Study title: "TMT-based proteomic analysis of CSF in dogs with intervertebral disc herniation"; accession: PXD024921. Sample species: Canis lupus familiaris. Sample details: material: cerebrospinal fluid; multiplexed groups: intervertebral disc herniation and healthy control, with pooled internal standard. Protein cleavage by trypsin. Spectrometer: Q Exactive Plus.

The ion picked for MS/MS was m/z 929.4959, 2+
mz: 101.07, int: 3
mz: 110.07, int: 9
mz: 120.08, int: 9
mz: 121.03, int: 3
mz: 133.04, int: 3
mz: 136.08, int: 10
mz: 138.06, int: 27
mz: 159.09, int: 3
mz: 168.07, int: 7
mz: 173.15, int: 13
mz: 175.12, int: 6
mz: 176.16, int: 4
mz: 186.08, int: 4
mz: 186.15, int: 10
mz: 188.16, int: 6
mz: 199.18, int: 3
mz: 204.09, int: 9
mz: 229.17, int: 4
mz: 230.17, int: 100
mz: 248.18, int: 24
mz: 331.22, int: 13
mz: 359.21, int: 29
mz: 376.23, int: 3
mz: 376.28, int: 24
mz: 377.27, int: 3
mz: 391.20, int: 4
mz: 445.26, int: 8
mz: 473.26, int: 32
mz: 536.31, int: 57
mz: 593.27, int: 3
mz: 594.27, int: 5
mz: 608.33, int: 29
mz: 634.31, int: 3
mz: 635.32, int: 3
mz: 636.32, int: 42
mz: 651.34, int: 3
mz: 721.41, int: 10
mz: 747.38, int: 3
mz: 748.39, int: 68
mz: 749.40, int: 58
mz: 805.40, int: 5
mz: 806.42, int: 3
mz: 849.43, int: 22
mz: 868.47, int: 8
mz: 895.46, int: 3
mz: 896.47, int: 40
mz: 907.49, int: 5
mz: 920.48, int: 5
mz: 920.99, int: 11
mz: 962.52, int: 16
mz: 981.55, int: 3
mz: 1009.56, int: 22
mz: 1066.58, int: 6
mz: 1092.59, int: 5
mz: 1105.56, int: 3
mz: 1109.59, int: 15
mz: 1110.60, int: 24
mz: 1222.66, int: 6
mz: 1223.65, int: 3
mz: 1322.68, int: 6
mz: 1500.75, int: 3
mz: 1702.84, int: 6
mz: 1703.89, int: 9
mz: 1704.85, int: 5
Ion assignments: {"imm(F)": 120.08, "imm(C(cam))": 133.04, "imm(Y)": 136.08, "whole tag": 230.17, "a1": 331.22, "b1": 359.21, "y1": 376.28, "int. NYL": 391.20, "a2": 445.26, "b2": 473.26, "y2": 536.31, "a3": 608.33, "y3-NH3": 634.31, "b3": 636.32, "y3": 651.34, "a4": 721.41, "y4": 748.39, "b4": 749.40, "y5": 849.43, "a5": 868.47, "b5": 896.47, "p-H2O(2+)": 920.48, "p-NH3(2+)": 920.99, "y6": 962.52, "b6": 1009.56, "b7-H2O": 1092.59, "y7": 1109.59, "b7": 1110.60, "y8": 1222.66, "b9": 1322.68}
Sequence: [+229.1629]-ENYLFLTPDC[+57.0215]K[+229.1629]
ID confidence: very high
Mods: a TMT 6/10/11-plex tag on the N-terminus, carbamidomethylation on C10 and a TMT 6/10/11-plex tag on K11
Formula: C79[13C]8H134N16[15N]2O24S
Precursor error: +1.3 ppm
Matched intensity: 77%
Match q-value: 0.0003
Neutral mass: 1856.977 Da
Residues whose order the peaks leave open: none